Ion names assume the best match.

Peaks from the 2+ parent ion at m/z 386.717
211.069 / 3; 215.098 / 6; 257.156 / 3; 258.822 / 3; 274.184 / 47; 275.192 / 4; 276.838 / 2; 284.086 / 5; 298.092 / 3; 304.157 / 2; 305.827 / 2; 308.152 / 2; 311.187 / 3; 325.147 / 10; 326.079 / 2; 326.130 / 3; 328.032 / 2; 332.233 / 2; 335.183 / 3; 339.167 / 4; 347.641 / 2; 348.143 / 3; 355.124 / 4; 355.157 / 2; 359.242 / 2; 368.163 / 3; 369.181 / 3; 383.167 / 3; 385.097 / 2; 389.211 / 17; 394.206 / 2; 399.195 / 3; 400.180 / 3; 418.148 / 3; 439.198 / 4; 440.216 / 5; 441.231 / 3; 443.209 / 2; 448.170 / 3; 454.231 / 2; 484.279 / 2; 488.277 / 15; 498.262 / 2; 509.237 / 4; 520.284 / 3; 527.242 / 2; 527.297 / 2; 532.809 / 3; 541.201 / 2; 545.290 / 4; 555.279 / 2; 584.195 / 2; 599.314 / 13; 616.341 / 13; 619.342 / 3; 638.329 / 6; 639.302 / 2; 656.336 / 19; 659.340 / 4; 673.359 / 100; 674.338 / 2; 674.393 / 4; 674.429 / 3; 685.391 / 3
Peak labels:
274.184 y2
389.211 y3
488.277 y4
616.341 y5
673.359 y6
599.314 y5-NH3
656.336 y6-NH3
257.156 a3
400.180 int GQVD
Ranking:
#1 VGQVDVR: firm, 99%
Modifications: none
Calculated monoisotopic mass: 771.4239 Da
Share of listed intensity explained: 58%
Backbone bonds with an ion: 5 of 6
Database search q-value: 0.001
Precursor neutral mass: 771.419 Da

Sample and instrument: The sample was taken from Caulobacter vibrioides NA1000. Experimental condition: strain: NA1000; medium: PYE. Enzyme used for proteolysis: trypsin. Spectrometer: timsTOF Pro.